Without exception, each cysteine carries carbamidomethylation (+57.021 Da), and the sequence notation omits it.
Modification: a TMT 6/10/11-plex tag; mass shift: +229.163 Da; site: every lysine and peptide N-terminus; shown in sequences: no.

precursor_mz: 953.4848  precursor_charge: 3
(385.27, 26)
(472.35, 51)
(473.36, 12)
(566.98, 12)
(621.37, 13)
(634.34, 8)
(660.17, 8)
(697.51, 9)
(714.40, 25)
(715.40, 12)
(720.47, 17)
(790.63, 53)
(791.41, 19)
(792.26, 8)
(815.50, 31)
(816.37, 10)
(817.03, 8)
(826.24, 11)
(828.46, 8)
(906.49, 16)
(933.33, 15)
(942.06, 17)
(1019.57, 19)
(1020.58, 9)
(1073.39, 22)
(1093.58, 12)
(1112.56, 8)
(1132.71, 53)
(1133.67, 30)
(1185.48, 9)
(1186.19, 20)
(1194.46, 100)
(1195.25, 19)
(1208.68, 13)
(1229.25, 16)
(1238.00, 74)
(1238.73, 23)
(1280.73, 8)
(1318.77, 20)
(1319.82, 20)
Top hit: EYVVGELIWNFADFMTNQSPLR
Reliability: high
Mods: only the fixed ones; Chemical formula: C129[13C]4H197N30[15N]O37S; Calculated monoisotopic mass: 2857.4312 Da; Mass error: +0.5 ppm; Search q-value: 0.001; Source protein: Beta-glucuronidase (Gusb, P12265); Location: 575-596; Organism: Mus musculus; Residues whose order the peaks leave open: E1-V3, G5-E6, N10-F11, F14-M15, N17-Q18, P20-R22
Assignments: y3+ = 385.27, y4+ = 472.35, y4+ 13C = 473.36, b8++ = 566.98, b3+ = 621.37, b9++ = 660.17, y6+ = 714.40, y6+ 13C = 715.40, b4+ = 720.47, b11++ = 790.63, y7+ = 815.50, y7+ 13C = 816.37, b12-H2O++ = 817.03, b12++ = 826.24, b6+ = 906.49, b7+ = 1019.57, b7+ 13C = 1020.58, b16++ = 1073.39, y9+ = 1093.58, b8+ = 1132.71, b8+ 13C = 1133.67, b18++ = 1194.46, y10+ = 1208.68, b19++ = 1238.00, b9+ = 1318.77, b9+ 13C = 1319.82

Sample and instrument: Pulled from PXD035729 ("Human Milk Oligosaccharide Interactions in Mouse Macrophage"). The sample under study is from Mus musculus. Proteins were digested with trypsin. The data were collected using CID fragmentation. Low-resolution MS/MS; allow 0.5 m/z on fragment masses.